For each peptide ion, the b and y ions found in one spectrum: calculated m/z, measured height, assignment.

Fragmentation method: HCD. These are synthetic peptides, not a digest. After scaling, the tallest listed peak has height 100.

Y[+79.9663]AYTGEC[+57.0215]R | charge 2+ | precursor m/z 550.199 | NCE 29
175.119 <7> = y1
315.074 <36> = b2
335.150 <17> = y2
393.166 <9> = y6 2+
464.192 <6> = y3
478.137 <7> = b3
521.214 <71> = y4
579.185 <7> = b4
622.261 <100> = y5
785.325 <70> = y6
856.362 <13> = y7

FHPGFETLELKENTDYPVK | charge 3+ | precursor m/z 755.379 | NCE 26
147.113 <8> = y1
246.181 <1> = y2
285.135 <100> = b2
343.234 <13> = y3
506.297 <18> = y4
547.280 <2> = y9 2+
603.822 <4> = y10 2+
714.862 <1> = b12 2+
816.367 <2> = b7
836.415 <4> = y7
839.930 <2> = y14 2+
879.920 <4> = b15 2+
913.465 <2> = y15 2+
929.452 <2> = b8
941.975 <3> = y16 2+
961.452 <1> = b16 2+
965.457 <11> = y8
990.502 <98> = y17 2+
1058.494 <4> = b9
1059.513 <3> = b18 2+
1093.552 <5> = y9
1171.578 <3> = b10
1206.636 <4> = y10
1335.679 <3> = y11
1448.763 <2> = y12

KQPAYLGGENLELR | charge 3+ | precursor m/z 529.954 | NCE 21
175.119 <10> = y1
257.161 <9> = b2
265.668 <4> = y4 2+
288.203 <18> = y2
294.661 <4> = b5 2+
322.690 <11> = y5 2+
351.203 <22> = b6 2+
379.713 <20> = b7 2+
387.211 <6> = y6 2+
408.224 <10> = b8 2+
415.722 <16> = y7 2+
417.246 <51> = y3
425.251 <13> = b4
444.233 <35> = y8 2+
472.745 <14> = b9 2+
500.775 <24> = y9 2+
529.767 <29> = b10 2+
582.306 <5> = y10 2+
586.309 <16> = b11 2+
588.314 <100> = b5
644.373 <57> = y5
650.830 <5> = b12 2+
666.351 <26> = y12 2+
701.398 <37> = b6
707.372 <2> = b13 2+
730.381 <1> = y13 2+
758.420 <20> = b7
773.415 <12> = y6
815.441 <14> = b8
830.437 <22> = y7
887.458 <67> = y8
944.484 <11> = b9
1000.542 <3> = y9
1058.526 <5> = b10

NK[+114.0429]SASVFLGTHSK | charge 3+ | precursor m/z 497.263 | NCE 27
147.113 <3> = y1
234.145 <6> = y2
265.140 <2> = y5 2+
321.682 <14> = y6 2+
351.182 <2> = b6 2+
357.188 <10> = b2
371.204 <6> = y3
395.216 <19> = y7 2+
424.717 <2> = b7 2+
444.220 <2> = b3
444.751 <2> = y8 2+
472.251 <9> = y4
488.267 <5> = y9 2+
515.257 <2> = b4
523.785 <2> = y10 2+
529.273 <100> = y5
567.301 <15> = y11 2+
602.289 <18> = b5
642.357 <63> = y6
688.370 <9> = y12 2+
701.358 <56> = b6
789.425 <37> = y7
848.426 <32> = b7
888.494 <3> = y8
975.526 <3> = y9

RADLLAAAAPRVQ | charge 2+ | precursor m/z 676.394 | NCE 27
147.076 <10> = y1
228.146 <6> = b2
246.145 <3> = y2
343.172 <100> = b3
391.730 <3> = b8 2+
456.257 <9> = b4
499.299 <12> = y4
553.825 <40> = b11 2+
569.341 <4> = b5
570.336 <6> = y5
603.359 <41> = b12 2+
640.378 <12> = b6
641.373 <7> = y6
711.415 <10> = b7
712.410 <12> = y7
782.452 <13> = b8
783.447 <16> = y8
853.489 <34> = b9
896.531 <11> = y9
1009.615 <86> = y10
1124.642 <7> = y11
1195.679 <10> = y12

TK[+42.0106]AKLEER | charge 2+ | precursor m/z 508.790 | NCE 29
175.119 <8> = y1
272.160 <34> = b2
304.162 <3> = y2
343.198 <4> = b3
373.214 <5> = y6 2+
458.267 <6> = y7 2+
546.288 <5> = y4
674.383 <7> = y5
745.420 <100> = y6
842.462 <2> = b7